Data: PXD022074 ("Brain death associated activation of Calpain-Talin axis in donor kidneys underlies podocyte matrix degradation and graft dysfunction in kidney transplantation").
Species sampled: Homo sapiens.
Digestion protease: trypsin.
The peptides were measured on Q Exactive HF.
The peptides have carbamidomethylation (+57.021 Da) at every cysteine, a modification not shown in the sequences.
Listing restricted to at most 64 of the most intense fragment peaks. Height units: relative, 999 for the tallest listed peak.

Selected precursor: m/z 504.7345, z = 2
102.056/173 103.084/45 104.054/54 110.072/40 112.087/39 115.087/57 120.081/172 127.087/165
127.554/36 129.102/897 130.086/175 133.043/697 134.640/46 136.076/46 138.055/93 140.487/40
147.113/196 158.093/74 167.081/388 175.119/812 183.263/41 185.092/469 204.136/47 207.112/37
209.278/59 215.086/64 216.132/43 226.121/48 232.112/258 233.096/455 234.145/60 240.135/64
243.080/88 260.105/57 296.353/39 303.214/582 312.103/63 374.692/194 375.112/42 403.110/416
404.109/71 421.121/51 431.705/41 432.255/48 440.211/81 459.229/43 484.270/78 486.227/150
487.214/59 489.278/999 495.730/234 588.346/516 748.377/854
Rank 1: EMCVGEKR
Estimated confidence: very strong, 99%
PTMs: only the fixed ones
Chemical formula: C39H69N13O14S2
Share of listed intensity explained: 63%
Bond coverage: 7 of 7
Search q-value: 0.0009
Precursor neutral mass: 1007.454 Da
Peak identities: 102.056 = a1; 104.054 = imm. M; 112.087 = imm. R-NH3; 133.043 = imm. C(cam); 158.093 = y1-NH3; 175.119 = y1; 232.112 = CV-CO internal; 233.096 = a2; 243.080 = b2-H2O; 260.105 = CV internal; 303.214 = y2; 374.692 = y6 2+; 403.110 = b3-H2O; 421.121 = b3; 432.255 = y3; 440.211 = y7 2+; 489.278 = y4; 495.730 = precursor-H2O 2+; 588.346 = y5; 748.377 = y6